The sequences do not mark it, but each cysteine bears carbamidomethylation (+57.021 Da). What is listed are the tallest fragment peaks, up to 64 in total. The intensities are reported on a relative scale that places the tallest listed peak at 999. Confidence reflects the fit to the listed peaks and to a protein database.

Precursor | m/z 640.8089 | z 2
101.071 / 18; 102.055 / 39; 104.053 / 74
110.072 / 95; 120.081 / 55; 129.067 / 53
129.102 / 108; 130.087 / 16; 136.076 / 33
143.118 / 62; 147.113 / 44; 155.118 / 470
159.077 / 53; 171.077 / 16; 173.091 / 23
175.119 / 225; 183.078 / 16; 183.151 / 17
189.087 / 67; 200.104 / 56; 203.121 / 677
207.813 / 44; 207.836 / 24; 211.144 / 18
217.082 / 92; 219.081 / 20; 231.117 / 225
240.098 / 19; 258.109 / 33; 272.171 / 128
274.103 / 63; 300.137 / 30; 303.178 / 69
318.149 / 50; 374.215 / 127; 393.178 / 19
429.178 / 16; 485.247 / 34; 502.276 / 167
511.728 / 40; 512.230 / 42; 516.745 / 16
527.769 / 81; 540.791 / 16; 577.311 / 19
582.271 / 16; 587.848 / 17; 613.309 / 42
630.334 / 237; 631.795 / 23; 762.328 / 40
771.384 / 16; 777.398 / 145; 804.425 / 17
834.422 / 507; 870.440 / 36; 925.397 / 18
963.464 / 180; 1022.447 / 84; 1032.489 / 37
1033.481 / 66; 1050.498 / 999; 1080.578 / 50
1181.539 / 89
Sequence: VMSEGFQQAQR - 99%
PTMs: none | Monoisotopic mass: 1279.5979 Da | Error: +4.2 ppm | Share of listed intensity explained: 71% | Precursor neutral mass: 1279.603 Da
Annotated peaks: immonium Q (101.071), immonium E (102.055), immonium M (104.053), immonium F (120.081), y1 (175.119), int SE-CO (189.087), int QA (200.104), a2 (203.121), int SE (217.082), int MS (219.081), b2 (231.117), int SEG (274.103), b3-H2O (300.137), y2 (303.178), b3 (318.149), y3 (374.215), b4-H2O (429.178), y4-NH3 (485.247), y4 (502.276), y9-H2O 2+ (516.745), y10-H2O 2+ (582.271), y5-NH3 (613.309), y5 (630.334), y6 (777.398), y7 (834.422), y8 (963.464), y9-H2O (1032.489), y9-NH3 (1033.481), y9 (1050.498), y10 (1181.539)

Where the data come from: Species of origin: Burkholderia sp. H5.7(2011). Experimental condition: strain: SRS-46; genome: SAMN08567954; material: cells; treatment: untreated (no uranium); dose: 0 µM uranium; time: 1 day; medium: 4 M medium with 0.04% yeast extract. The digestion used trypsin. The mass spectrometer used for acquisition was Q Exactive.